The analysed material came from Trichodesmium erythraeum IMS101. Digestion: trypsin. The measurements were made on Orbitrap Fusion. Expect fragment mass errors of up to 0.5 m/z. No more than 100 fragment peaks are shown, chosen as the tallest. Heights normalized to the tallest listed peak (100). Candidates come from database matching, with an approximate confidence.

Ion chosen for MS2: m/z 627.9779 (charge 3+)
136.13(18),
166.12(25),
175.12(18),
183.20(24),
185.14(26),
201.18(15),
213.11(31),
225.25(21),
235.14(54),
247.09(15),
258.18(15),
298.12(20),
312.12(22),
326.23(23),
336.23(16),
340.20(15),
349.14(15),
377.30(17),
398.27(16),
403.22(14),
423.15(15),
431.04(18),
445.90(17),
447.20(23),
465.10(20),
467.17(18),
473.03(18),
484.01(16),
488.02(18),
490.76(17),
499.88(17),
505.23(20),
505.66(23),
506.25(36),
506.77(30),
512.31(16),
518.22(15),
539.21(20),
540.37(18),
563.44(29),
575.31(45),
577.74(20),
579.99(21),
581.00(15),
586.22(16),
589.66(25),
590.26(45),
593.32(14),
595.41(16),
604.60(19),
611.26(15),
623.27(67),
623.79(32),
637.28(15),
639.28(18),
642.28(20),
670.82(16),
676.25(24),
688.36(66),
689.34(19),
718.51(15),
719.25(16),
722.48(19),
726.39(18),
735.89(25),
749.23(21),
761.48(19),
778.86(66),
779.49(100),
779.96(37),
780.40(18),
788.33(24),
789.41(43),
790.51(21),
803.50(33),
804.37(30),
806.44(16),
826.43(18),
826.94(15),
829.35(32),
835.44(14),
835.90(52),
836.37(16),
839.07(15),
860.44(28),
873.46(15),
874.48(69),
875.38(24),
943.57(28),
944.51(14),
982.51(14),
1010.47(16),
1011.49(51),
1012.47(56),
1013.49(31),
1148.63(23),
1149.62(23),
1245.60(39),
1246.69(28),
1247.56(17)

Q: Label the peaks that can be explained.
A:
y1+: 175.12
a2+: 185.14
b2+: 213.11
a3+: 298.12
b3+: 326.23
b9++: 505.23
y9++: 506.25
y5+: 575.31
y11++: 623.27
b6+: 637.28
y6+: 688.36
y6+ iso1: 689.34
y14++: 778.86
y7+: 803.50
y15++: 835.90
y8+: 874.48
y8+ iso1: 875.38
y9+: 1011.49
y10+: 1148.63
y11+: 1245.60
y11+ iso1: 1246.69

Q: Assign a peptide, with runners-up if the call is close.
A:
  DPLSSHPHHADIEALSR (99%)

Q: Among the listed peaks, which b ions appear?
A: b2, b3, b6 and b9.

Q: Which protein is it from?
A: Methylglyoxal synthase (mgsA, Q10YJ6), residues 233 to 249.

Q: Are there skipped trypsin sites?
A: None were missed.